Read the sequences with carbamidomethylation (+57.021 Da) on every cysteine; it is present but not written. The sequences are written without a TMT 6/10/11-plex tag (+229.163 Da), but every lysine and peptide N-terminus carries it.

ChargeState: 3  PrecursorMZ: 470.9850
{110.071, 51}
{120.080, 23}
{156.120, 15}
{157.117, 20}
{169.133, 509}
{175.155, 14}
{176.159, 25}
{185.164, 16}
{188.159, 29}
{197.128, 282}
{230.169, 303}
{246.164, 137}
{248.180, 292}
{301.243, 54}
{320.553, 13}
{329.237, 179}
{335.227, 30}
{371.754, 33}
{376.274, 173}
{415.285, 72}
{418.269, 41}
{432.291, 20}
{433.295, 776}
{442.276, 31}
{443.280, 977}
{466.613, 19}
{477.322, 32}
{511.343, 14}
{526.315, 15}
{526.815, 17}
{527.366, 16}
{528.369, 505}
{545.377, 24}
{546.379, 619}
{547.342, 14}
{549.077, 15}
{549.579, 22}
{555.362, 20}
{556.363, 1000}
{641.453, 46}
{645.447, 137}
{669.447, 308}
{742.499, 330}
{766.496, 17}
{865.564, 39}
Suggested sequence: VNIIPVIGK - 99%
Calculated monoisotopic mass: 1409.9376 Da | Precursor error: -3.1 ppm | Bonds covered: 8 of 8 | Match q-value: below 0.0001 | Organism: Mus musculus | Measured neutral mass: 1409.933 Da
Fragment ions:
169.133	int(PV-CO)
197.128	int(PV)
230.169	intact tag
301.243	a1
329.237	b1
371.754	y5++
376.274	y1
415.285	a2
433.295	y2
443.280	b2
528.369	a3
546.379	y3
556.363	b3
641.453	a4
645.447	y4
669.447	b4
742.499	y5
766.496	b5
865.564	b6

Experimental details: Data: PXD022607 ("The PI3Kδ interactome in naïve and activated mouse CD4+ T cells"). The biological material was derived from Mus musculus. Proteins were digested with trypsin. The measurements used Q Exactive Plus as the mass spectrometer and HCD for fragmentation.